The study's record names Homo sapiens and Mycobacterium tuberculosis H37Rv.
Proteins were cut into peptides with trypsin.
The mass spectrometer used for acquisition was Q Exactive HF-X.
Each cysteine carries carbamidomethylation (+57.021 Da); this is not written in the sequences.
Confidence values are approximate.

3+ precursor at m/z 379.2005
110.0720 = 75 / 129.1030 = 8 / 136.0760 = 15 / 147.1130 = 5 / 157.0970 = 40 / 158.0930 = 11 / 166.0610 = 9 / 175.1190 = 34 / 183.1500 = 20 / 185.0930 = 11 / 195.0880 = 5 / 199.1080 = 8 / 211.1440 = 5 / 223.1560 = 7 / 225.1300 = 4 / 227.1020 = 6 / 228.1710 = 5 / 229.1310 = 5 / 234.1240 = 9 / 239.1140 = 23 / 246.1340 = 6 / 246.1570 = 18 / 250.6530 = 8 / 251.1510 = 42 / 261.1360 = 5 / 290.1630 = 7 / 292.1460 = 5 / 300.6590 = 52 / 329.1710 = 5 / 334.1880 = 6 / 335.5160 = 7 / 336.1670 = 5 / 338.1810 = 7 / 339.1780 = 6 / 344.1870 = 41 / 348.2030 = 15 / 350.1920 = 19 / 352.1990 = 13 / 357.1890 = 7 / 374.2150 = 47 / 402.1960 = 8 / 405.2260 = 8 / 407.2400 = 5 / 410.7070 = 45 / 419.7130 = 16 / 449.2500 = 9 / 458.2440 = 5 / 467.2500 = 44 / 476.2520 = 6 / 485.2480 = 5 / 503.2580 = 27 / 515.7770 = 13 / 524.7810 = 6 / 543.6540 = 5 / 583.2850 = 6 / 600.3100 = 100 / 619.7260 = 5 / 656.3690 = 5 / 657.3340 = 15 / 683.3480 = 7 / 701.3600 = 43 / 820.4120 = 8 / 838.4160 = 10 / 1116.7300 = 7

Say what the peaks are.
600.3100: y5 | 110.0720: immonium H | 300.6590: y5++ | 374.2150: y3 | 410.7070: y7-H2O++ | 467.2500: y8-H2O++ | 701.3600: y6 | 251.1510: int LH | 157.0970: a2 | 175.1190: y1 | 503.2580: y4 | 239.1140: int HT | 183.1500: int PL-CO | 350.1920: y9+++ | 246.1570: y2 | 419.7130: y7++ | 348.2030: int PLH | 515.7770: y9-H2O++ | 352.1990: int LHT | 158.0930: y1-NH3 | 185.0930: b2 | 838.4160: y7 | 449.2500: int PLHT | 820.4120: y7-H2O | 199.1080: int TP | 357.1890: y3-NH3 | 223.1560: int LH-CO | 683.3480: y6-H2O | 476.2520: y8++ | 583.2850: y5-NH3 | 334.1880: int LHT-H2O | 524.7810: y9++ | 227.1020: int PE | 211.1440: int PL | 336.1670: int HTP | 485.2480: y4-H2O | 229.1310: y2-NH3 | 292.1460: y5-NH3++

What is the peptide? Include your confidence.
SPLHTPEQAR - 0.99